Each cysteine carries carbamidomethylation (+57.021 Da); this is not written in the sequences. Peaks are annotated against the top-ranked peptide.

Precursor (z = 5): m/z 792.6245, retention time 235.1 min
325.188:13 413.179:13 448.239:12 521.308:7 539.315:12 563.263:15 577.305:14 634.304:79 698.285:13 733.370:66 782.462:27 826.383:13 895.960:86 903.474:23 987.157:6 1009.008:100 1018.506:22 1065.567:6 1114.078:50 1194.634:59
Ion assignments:
325.188 internal PGVA
413.179 internal PWE
448.239 y4
539.315 internal PGVALT
563.263 y5
634.304 y6
733.370 y7
782.462 b8
895.960 y17++
903.474 y9
1009.008 y19++
1018.506 y10
1114.078 y21++
1194.634 b11
Interpretation: LAALKPGMPWEPGVALTPLPEPGKVDYLDGLVADATEK
Assignment confidence: high, 90%
Other possibilities: none
Calculated monoisotopic mass: 3958.0802 Da
Error: +1.5 ppm
Intensity explained: 91%
Backbone bonds with an ion: 11 of 37
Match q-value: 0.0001
Source protein: Glyceraldehyde-3-phosphate dehydrogenase (PP_3443, Q88HB7)
Residues: 342-379
Protein's organism: Pseudomonas putida

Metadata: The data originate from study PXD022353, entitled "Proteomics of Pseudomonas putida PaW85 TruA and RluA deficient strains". Organism(s): Pseudomonas putida KT2440. Recorded for this sample: strain: PaW85 (KT2440 isogenic); material: whole cells; genotype: rluA deletion; medium: M9 glucose + casamino acids; time: mid-log phase. The digestion used trypsin. The instrument was LTQ Orbitrap XL.